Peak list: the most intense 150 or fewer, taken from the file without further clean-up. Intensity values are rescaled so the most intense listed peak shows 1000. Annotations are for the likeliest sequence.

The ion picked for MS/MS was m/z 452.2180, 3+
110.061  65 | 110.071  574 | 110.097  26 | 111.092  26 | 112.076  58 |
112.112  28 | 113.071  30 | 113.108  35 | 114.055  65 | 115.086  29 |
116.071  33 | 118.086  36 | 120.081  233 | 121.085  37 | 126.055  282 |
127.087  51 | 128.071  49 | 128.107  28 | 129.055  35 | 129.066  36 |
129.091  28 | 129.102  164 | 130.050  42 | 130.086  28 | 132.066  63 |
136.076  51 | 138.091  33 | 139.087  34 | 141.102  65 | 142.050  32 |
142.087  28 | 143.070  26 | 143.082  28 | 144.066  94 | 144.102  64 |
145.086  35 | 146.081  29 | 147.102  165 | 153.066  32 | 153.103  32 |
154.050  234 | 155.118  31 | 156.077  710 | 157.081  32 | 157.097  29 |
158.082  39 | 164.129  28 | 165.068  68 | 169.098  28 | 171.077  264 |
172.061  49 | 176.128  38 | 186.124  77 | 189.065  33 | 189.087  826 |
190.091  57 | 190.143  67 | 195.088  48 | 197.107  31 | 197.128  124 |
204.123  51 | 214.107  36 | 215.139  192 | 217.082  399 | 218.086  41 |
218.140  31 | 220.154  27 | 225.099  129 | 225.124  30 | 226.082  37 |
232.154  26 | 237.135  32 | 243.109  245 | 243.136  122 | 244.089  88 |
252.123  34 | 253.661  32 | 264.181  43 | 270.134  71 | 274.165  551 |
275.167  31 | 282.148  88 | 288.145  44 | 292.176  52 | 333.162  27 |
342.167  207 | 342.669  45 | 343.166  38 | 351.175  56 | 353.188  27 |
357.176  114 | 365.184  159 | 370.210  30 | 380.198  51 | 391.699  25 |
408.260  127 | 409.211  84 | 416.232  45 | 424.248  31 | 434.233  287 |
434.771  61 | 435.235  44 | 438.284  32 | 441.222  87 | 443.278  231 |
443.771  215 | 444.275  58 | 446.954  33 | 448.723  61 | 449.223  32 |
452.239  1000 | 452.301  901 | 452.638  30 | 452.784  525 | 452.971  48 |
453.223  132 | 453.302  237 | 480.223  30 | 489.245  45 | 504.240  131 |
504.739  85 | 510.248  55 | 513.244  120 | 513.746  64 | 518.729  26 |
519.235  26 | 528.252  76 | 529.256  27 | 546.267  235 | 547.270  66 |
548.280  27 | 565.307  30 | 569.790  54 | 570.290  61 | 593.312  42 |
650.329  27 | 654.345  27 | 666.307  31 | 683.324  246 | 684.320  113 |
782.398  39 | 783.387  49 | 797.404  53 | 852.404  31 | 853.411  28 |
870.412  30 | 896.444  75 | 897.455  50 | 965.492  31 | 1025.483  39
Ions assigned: 189.087: a2; 156.077: y1; 110.071: immonium H; 217.082: b2; 683.324: y6; 243.109: y2; 546.267: y5; 120.081: immonium F; 342.167: y6^2; 215.139: internal EI-CO; 504.240: y9-H2O^2; 225.099: y2-H2O; 243.136: internal EI; 513.244: y9^2; 357.176: internal IEN; 441.222: internal VHGF; 504.739: y9-H2O^2 13C; 528.252: y5-H2O; 896.444: y8; 547.270: y5 13C; 513.746: y9^2 13C; 570.290: y10^2 13C; 448.723: y8^2; 190.091: a2 13C; 351.175: internal NVH; 569.790: y10^2; 897.455: y8 13C; 195.088: internal HG; 489.245: y4; 342.669: y6^2 13C; 218.086: b2 13C; 1025.483: y9; 782.398: y7; 121.085: immonium F 13C; 237.135: internal VH; 157.081: y1 13C; 449.223: y8^2 13C; 225.124: internal EI-H2O; 480.223: internal ENVH; 333.162: y6-H2O^2; 529.256: y5-H2O 13C; 391.699: y7^2
Putative peptide: SEIENVHGFVSH
Estimated probability: 0.99
Intensity explained: 38%
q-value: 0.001
Observed mass: 1353.632 Da
Order not fixed by the main ion series: S1-E2, F9-V10

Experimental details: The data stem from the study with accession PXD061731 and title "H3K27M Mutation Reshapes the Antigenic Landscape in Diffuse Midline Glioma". Organism of origin: Homo sapiens. The study asks how the H3K27M histone mutation shapes HLA class I peptide presentation in paediatric diffuse midline glioma. Patient-derived H3K27M-mutant cell lines and isogenic lines with the mutant allele knocked out were profiled by immunopeptidomics, basal and after IFN-gamma stimulation. This subset holds the untreated BT245 parental and knockout samples, each as two acetonitrile fraction pools. Recorded for this sample: strain: BT245; material: cells; genotype: H3K27M knockout (mutant H3F3A allele disrupted); health: diffuse midline glioma, H3K27-altered; treatment: untreated; medium: tumour stem medium; extract: HLA class I immunoprecipitation (W6/32). No enzymatic digestion preceded the measurement of these peptides. MS/MS on Orbitrap Exploris 480, fragmentation by HCD.